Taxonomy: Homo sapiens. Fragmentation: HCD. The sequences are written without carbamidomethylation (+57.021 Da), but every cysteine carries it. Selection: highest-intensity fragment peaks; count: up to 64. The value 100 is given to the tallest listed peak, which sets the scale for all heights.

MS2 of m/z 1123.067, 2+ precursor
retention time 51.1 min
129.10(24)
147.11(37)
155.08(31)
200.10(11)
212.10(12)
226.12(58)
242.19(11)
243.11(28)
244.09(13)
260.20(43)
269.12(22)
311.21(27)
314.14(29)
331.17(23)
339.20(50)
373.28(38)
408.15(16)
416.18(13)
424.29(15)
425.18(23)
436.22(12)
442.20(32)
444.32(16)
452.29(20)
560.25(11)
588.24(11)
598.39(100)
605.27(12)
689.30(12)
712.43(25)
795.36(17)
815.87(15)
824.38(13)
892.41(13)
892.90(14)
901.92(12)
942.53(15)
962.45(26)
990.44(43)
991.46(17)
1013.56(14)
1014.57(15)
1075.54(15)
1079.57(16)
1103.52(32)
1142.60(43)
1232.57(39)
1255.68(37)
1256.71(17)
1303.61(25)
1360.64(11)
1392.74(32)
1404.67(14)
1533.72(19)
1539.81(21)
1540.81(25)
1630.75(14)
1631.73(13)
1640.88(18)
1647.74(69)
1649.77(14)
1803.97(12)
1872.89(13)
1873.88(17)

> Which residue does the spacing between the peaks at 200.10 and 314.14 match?
The gap comes to 114.04. The residue that fits is asparagine (N), residue mass 114.04.

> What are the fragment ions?
147.11 = y1 | 260.20 = y2 | 373.28 = y3 | 444.32 = y4 | 598.39 = y6 | 712.43 = y7 | 942.53 = y9 | 1013.56 = y10 | 1142.60 = y11 | 1255.68 = y12 | 1392.74 = y13 | 1539.81 = y14 | 200.10 = b3 | 314.14 = b4 | 442.20 = b5 | 605.27 = b6 | 990.44 = b9 | 1103.52 = b10 | 1232.57 = b11 | 1303.61 = b12 | 1647.74 = b15 | 824.38 = b15++ | 129.10 = y1-H2O | 242.19 = y2-H2O | 425.18 = b5-NH3 | 588.24 = b6-NH3 | 892.41 = b17-H2O++ | 892.90 = b17-NH3++ | 962.45 = a9 | 1075.54 = a10 | 155.08 = PG internal | 212.10 = NP internal | 226.12 = PGA internal | 243.11 = NQ internal | 244.09 = EN internal | 269.12 = NPG internal | 339.20 = PGAL internal | 416.18 = ATEN internal | 452.29 = PGALI internal | 1014.57 = y10 iso1 | 1540.81 = y14 iso1

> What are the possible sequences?
AGANQYTFHLEATENPGALIK
Assignment confidence: 99%

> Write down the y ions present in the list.
y1, y2, y3, y4, y6, y7, y9, y10, y11, y12, y13 and y14.

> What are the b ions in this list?
b3, b4, b5, b6, b9, b10, b11, b12 and b15.

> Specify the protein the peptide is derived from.
Ribulose-phosphate 3-epimerase (RPE, Q96AT9), residues 86 to 106.

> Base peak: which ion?
Ion: y6. m/z: 598.39. Corresponds to the last 6 residues (PGALIK), charge 1+.